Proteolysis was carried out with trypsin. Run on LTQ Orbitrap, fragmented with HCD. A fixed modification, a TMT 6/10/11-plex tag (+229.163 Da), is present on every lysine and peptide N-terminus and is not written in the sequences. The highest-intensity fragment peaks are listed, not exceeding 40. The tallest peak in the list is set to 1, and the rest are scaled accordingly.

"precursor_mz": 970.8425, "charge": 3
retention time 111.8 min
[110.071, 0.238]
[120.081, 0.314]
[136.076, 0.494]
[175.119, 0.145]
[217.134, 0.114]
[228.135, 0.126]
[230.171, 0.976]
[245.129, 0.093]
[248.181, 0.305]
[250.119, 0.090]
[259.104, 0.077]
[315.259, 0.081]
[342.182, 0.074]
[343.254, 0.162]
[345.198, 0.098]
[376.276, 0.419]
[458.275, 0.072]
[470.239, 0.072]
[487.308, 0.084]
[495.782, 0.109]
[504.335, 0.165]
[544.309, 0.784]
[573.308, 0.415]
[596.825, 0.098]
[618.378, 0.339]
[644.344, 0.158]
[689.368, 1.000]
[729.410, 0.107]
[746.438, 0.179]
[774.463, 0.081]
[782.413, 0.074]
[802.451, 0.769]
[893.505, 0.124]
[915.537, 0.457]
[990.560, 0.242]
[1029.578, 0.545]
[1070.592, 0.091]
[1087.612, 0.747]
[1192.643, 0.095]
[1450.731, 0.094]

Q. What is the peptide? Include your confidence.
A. LGSSDILNYSGNLMEPPFQNQK (confidence 99%)

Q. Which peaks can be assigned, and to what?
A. 689.368 = b(5), 230.171 = tag ion, 544.309 = y(7) 2+, 802.451 = b(6), 1087.612 = y(7), 1029.578 = b(8), 136.076 = immonium Y, 915.537 = b(7), 376.276 = y(1), 618.378 = y(3), 120.081 = immonium F, 990.560 = y(6), 746.438 = y(4), 504.335 = y(2), 343.254 = b(1), 228.135 = internal LN, 893.505 = y(5), 217.134 = internal PF-CO, 495.782 = y(6) 2+, 729.410 = y(4)-NH3, 1192.643 = b(9), 1450.731 = b(12), 245.129 = internal PF, 1070.592 = y(7)-NH3, 487.308 = b(3), 315.259 = a(1), 259.104 = internal SGN, 342.182 = internal PPF, 470.239 = internal PPFQ

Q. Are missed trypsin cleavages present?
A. The peptide contains none.

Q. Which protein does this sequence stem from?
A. Thioredoxin domain-containing protein 9 (TXNDC9, O14530), residues 179 to 200.

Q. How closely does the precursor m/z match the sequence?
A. The m/z calculates to 970.8406, so the error is +2.0 ppm.